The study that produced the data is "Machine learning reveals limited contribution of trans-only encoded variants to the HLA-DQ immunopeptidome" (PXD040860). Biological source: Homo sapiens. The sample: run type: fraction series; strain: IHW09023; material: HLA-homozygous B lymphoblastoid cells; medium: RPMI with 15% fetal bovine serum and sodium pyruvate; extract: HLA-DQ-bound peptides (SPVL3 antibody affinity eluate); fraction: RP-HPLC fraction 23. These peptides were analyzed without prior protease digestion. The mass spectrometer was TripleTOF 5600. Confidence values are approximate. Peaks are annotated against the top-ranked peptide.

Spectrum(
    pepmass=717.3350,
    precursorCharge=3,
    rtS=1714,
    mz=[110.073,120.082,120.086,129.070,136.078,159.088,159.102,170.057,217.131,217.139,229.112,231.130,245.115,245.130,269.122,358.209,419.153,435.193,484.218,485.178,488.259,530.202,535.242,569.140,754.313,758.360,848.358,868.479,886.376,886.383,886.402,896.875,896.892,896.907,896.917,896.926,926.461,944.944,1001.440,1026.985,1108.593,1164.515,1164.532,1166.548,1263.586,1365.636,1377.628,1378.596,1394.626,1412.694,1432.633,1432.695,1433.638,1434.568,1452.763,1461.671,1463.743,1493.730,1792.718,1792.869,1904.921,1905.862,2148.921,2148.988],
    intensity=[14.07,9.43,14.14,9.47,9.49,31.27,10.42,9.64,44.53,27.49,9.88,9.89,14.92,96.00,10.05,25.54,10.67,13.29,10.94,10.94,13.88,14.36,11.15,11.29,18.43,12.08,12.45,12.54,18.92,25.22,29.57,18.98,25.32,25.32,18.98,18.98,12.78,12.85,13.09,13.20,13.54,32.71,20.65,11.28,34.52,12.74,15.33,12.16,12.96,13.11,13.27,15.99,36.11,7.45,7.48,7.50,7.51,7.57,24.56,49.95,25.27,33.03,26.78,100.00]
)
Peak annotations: 245.130 is b2 | 217.131 is a2 | 1263.586 is y10 | 1905.862 is y16 | 1164.515 is y9 | 886.402 is y7 | 358.209 is b3 | 1792.718 is y15 | 896.875 is y15 2+ | 754.313 is y12 2+ | 110.073 is H immonium | 435.193 is y7-NH3 2+ | 1026.985 is y17 2+ | 1001.440 is y8 | 944.944 is b16 2+ | 848.358 is y14 2+ | 1378.596 is y11 | 136.078 is Y immonium | 120.082 is F immonium
Proposed peptide: PFLPSTEDVYDCRVEHWG (confidence 99%)
Modified residues: none
Elemental formula: C97H136N24O30S
Mass error: +11.9 ppm
Cleavages seen: 11 of 17
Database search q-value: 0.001
Protein: HLA class II histocompatibility antigen, DR alpha chain (HLA-DRA, P01903)
Order taken from the database: S5-T6, C12-H16, W17-G18